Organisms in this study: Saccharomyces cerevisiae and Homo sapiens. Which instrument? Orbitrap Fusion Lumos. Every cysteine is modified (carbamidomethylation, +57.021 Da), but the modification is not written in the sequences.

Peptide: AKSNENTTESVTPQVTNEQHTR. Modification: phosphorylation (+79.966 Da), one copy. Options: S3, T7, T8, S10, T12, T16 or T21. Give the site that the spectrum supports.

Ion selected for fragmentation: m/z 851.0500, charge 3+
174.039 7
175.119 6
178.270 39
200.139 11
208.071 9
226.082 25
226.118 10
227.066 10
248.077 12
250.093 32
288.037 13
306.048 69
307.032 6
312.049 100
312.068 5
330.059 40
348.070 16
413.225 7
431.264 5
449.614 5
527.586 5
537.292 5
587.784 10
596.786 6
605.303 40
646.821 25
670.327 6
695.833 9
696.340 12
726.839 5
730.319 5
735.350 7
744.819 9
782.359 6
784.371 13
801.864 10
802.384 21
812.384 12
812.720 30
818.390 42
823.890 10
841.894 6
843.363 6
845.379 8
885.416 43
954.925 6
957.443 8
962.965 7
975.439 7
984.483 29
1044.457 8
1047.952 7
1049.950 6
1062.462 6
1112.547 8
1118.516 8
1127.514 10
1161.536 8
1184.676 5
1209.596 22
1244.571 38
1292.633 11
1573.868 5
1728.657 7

b10 at 1062.462 and b11 at 1161.536 can be explained by T12 but not by S10. b9 at 975.439, b10 at 1062.462 and b11 at 1161.536 will fit T12 but will not fit T8. Agreement with y10²⁺ at 605.303, y7 at 885.416 and y8 at 984.483 is found for T12 but not for T16. The modification is assigned to T12: AKSNENTTESVT[+79.9663]PQVTNEQHTR.

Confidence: very strong
Annotated peaks: 175.119 is y1, 200.139 is b2, 413.225 is y3, 596.786 is y10-NH3²⁺, 605.303 is y10²⁺, 646.821 is y11-H3PO4²⁺, 670.327 is y5, 735.350 is b14-H3PO4²⁺, 784.371 is y6, 818.390 is parent-H3PO4³⁺, 845.379 is parent-NH3³⁺, 885.416 is y7, 975.439 is b9, 984.483 is y8, 1044.457 is b10-H2O, 1062.462 is b10, 1112.547 is y9, 1127.514 is y20-H3PO4²⁺, 1161.536 is b11, 1209.596 is y10, 1244.571 is b12-H3PO4, 1292.633 is y11-H3PO4